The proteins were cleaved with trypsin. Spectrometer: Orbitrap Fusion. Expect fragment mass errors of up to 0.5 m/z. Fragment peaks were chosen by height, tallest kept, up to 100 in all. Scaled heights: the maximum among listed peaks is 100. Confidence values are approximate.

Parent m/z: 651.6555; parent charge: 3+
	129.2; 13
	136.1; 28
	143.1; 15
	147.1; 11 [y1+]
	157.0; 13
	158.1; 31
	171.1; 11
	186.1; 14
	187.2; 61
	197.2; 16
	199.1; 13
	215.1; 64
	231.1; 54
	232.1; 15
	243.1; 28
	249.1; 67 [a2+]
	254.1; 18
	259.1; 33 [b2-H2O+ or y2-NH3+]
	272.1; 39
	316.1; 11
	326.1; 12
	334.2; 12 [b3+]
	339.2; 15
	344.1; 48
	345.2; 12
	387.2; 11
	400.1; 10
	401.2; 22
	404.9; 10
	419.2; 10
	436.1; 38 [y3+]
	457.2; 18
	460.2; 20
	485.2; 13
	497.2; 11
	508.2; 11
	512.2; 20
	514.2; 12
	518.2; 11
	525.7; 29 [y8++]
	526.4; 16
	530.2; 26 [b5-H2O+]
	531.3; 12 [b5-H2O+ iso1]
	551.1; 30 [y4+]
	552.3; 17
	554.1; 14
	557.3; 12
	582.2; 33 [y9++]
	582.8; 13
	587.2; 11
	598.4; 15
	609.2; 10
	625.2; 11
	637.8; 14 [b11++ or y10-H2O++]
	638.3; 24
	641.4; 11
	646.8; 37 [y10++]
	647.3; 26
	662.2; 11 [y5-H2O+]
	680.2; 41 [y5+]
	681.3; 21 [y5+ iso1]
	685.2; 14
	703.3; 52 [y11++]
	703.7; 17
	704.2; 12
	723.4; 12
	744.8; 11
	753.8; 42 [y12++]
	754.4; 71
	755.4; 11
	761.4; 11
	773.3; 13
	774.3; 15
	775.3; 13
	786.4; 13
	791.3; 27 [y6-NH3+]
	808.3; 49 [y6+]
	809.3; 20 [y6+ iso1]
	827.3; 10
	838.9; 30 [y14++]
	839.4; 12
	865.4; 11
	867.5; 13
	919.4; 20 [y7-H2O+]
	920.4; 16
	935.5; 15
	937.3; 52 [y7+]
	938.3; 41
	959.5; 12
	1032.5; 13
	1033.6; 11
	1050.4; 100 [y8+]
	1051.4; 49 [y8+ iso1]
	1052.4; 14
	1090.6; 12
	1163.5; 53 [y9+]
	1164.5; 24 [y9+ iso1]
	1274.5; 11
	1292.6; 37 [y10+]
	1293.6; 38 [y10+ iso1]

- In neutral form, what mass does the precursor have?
  Mass (neutral) 1951.945 Da, computed as (m/z − 1.00728) × 3.

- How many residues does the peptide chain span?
  16 residues.

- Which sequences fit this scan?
  EFGLTLEILEKEDC[Carbamidomethyl]EK
Est. probability: 99%
Competing matches: none found

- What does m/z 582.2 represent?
  It is y9++ at m/z 582.2: the last 9 residues (ILEKEDCEK), charge 2+.

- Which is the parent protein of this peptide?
  Probable cytosol aminopeptidase (pepA, Q11A96), residues 212 to 227.

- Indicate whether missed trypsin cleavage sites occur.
  Total missed: 1 (after K11).